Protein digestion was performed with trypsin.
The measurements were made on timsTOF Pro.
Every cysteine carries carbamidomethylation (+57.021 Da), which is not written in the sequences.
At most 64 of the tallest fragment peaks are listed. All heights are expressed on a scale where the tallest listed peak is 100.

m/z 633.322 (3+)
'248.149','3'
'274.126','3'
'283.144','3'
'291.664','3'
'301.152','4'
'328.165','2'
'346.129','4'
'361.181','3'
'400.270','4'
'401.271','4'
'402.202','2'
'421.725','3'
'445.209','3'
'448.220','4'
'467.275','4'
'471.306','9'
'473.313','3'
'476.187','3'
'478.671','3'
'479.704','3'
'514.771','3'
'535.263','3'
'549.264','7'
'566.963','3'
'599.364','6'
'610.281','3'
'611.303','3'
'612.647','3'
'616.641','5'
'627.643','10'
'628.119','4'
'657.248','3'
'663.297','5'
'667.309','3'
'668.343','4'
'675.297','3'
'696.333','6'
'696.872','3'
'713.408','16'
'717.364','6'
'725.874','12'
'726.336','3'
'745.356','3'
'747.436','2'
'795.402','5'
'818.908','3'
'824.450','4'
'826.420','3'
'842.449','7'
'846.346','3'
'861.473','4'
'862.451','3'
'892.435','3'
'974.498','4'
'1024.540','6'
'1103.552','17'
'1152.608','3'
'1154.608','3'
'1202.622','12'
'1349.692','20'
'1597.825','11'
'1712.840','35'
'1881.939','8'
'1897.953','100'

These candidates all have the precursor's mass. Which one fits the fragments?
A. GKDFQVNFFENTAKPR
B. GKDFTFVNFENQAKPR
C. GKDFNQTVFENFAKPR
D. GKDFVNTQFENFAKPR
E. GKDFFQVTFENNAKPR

Selected: B, GKDFTFVNFENQAKPR. b and y ion matches: 7 for A, 17 for B, 8 for C, 8 for D and 7 for E.

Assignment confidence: 99%
Ion assignments:
b3-H2O	283.144
b3	301.152
y3	400.270
y7²⁺	421.725
b4	448.220
y4	471.306
b5	549.264
y5	599.364
parent-NH3³⁺	627.643
a6	668.343
b6	696.333
y6	713.408
y12-NH3²⁺	717.364
y12²⁺	725.874
b7	795.402
y7-H2O	824.450
y7	842.449
b8-NH3	892.435
y9	1103.552
y10	1202.622
y11	1349.692
y13	1597.825
y14	1712.840
parent	1897.953